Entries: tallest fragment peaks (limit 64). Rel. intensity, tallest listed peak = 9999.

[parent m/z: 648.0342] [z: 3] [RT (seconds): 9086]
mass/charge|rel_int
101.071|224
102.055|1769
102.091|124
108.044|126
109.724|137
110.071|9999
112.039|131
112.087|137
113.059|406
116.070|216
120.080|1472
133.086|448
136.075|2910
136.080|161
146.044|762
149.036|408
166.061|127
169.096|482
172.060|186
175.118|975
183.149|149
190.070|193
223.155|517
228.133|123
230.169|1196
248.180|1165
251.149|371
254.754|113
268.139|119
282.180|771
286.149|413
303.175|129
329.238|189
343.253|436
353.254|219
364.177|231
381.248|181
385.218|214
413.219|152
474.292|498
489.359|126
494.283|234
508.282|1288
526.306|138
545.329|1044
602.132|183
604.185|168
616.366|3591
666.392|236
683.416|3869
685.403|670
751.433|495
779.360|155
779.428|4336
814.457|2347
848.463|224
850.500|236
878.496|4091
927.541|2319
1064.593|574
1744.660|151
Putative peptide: [+229.1629]-LMAAYVHLMPALVQR
Confidence: 99%
Modifications: a TMT 6/10/11-plex tag on the N-terminus
Formula: C86[13C]4H149N22[15N]O20S2
Theoretical neutral mass: 1941.0895 Da
Backbone bonds with an ion: 11 of 14
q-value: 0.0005
Precursor neutral mass: 1941.081 Da
Order taken from the database: P10-V13
Annotated peaks:
immonium Q 101.071
immonium H 110.071
immonium R-NH3 112.087
immonium Y 136.075
int. PA 169.096
y1+ 175.118
int. HL-CO 223.155
int. VQ 228.133
cleaved tag 230.169
int. HL 251.149
int. PAL 282.180
y2-NH3+ 286.149
y2+ 303.175
b1+ 343.253
int. PALV 381.248
y3-NH3+ 385.218
int. LMPA 413.219
b2+ 474.292
b7++ 508.282
b3+ 545.329
b4+ 616.366
y6-NH3+ 666.392
y6+ 683.416
a5+ 751.433
b5+ 779.428
y7+ 814.457
a6+ 850.500
b6+ 878.496
y8+ 927.541
y9+ 1064.593

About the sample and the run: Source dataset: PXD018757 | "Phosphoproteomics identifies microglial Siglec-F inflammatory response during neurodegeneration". Species of origin: Mus musculus. Recorded for this sample: method: TMT labelled, phosphopeptide enrichment, LC-MS/MS; extract: phosphotyrosine enrichment. The proteins had been digested by trypsin. Tandem mass spectra were obtained by HCD.